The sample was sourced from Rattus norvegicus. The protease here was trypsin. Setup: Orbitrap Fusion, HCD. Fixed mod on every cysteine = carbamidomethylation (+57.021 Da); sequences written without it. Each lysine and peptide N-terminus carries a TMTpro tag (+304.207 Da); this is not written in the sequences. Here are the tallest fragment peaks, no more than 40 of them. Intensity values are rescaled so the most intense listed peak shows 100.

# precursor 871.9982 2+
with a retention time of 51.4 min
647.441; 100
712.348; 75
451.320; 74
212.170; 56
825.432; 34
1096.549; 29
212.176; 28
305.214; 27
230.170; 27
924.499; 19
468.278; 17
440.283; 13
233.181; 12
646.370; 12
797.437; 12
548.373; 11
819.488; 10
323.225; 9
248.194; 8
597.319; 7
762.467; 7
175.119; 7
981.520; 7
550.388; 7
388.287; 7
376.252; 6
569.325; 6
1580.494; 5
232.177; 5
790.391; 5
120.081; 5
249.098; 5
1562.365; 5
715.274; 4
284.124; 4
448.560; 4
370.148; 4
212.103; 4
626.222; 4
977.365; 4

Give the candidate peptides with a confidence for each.
YEDLVGDPVK, probability 0.99

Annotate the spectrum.
- y3, 647.441
- b3, 712.348
- y1, 451.320
- b4, 825.432
- b7, 1096.549
- whole tag, 305.214
- b5, 924.499
- b1, 468.278
- a1, 440.283
- a4, 797.437
- y5, 819.488
- b2, 597.319
- y4, 762.467
- b6, 981.520
- y2, 550.388
- a2, 569.325